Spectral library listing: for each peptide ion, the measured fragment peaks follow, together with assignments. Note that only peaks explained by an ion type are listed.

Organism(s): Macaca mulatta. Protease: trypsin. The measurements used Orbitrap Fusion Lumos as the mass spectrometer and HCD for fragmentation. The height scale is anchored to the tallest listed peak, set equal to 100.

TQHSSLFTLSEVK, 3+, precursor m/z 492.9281
* 129.102: 12 y1-H2O
* 130.086: 8 y1-NH3
* 147.112: 18 y1
* 187.143: 19 internal TL-CO
* 201.123: 4 internal SL
* 215.139: 11 internal TL
* 217.081: 11 internal SE
* 221.128: 7 internal FT-CO
* 225.097: 6 internal HS
* 230.113: 8 b2
* 231.113: 4 internal FT-H2O
* 246.181: 44 y2
* 249.123: 7 internal FT
* 262.116: 5 b5-H2O++
* 271.120: 4 b5++
* 312.157: 5 internal LSE-H2O
* 316.149: 6 internal SEV
* 318.660: 5 b6-H2O++
* 329.692: 4 y6-H2O++
* 330.165: 7 internal LSE
* 357.213: 7 y3-H2O
* 367.172: 14 b3
* 375.224: 6 y3
* 392.192: 5 b7-H2O++
* 403.226: 5 y7-H2O++
* 425.213: 5 internal HSSL
* 431.217: 6 internal TLSE
* 454.204: 8 b4
* 462.256: 81 y4
* 486.925: 5 precursor-H2O+++
* 487.260: 7 precursor-H2O+++ 13C
* 523.227: 27 b5-H2O
* 541.237: 22 b5
* 575.341: 63 y5
* 615.330: 8 y11-H2O++
* 626.328: 8 a6
* 636.310: 41 b6-H2O
* 654.322: 45 b6
* 658.377: 6 y6-H2O
* 676.388: 100 y6
* 773.398: 4 a7
* 783.380: 5 b7-H2O
* 801.390: 18 b7
* 805.447: 10 y7-H2O
* 823.457: 29 y7
* 884.430: 13 b8-H2O
* 902.436: 6 b8
How sure: very strong, 99%